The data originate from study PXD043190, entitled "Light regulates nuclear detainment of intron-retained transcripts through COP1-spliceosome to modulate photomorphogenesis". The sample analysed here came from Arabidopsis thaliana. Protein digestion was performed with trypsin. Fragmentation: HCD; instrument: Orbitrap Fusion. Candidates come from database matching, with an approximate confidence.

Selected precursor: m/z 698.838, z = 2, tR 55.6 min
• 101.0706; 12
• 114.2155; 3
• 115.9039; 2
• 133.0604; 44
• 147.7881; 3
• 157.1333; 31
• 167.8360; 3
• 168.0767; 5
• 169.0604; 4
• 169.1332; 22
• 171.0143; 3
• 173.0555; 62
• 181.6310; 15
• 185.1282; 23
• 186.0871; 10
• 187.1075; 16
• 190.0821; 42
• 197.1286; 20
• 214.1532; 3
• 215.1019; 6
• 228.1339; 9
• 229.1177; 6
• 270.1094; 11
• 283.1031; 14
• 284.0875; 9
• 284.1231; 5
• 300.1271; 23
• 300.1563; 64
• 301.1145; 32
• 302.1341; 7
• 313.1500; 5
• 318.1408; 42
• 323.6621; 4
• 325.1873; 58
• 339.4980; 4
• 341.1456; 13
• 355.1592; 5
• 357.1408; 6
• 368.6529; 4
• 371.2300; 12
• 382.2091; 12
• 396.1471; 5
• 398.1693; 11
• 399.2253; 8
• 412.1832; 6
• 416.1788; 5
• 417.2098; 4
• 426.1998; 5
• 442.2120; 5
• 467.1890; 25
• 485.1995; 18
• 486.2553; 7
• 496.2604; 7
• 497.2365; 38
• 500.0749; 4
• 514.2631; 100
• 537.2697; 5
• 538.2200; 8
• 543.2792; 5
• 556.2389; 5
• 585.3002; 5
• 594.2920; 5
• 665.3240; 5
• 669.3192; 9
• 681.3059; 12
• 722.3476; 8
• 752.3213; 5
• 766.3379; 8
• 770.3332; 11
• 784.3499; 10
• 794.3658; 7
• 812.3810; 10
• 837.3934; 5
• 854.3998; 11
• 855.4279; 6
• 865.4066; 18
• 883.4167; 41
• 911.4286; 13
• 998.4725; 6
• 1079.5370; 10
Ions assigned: 101.0706 -> immonium Q, 133.0604 -> y1, 157.1333 -> a2, 169.1332 -> internal PV-CO, 173.0555 -> y2-NH3, 185.1282 -> b2, 186.0871 -> internal QG, 187.1075 -> internal VS, 190.0821 -> y2, 197.1286 -> internal PV, 215.1019 -> internal DV, 228.1339 -> internal VQ, 229.1177 -> internal ID, 270.1094 -> internal GPD, 284.1231 -> internal DVS-H2O, 300.1563 -> b3, 301.1145 -> y3-NH3, 302.1341 -> internal DVS, 318.1408 -> y3, 325.1873 -> internal PVQ, 341.1456 -> internal PDGA, 357.1408 -> internal SGPD, 371.2300 -> a4, 382.2091 -> internal PVQG, 399.2253 -> b4, 417.2098 -> y4, 486.2553 -> b5, 497.2365 -> y5-NH3, 514.2631 -> y5, 537.2697 -> internal PDGAPV, 543.2792 -> b6, 585.3002 -> y6, 794.3658 -> b9-H2O, 812.3810 -> b9, 854.3998 -> y9, 855.4279 -> a10, 865.4066 -> b10-H2O, 883.4167 -> b10, 911.4286 -> y10, 1079.5370 -> b12
Top candidate: AIDVSGPDGAPVQGN
Conf.: very strong
Modifications: none
Theoretical neutral mass: 1395.6630 Da
Explained intensity: 74%
Bond coverage: 11 of 14
Observed mass: 1395.661 Da
Order not fixed by the main ion series: A1-I2, P7-G9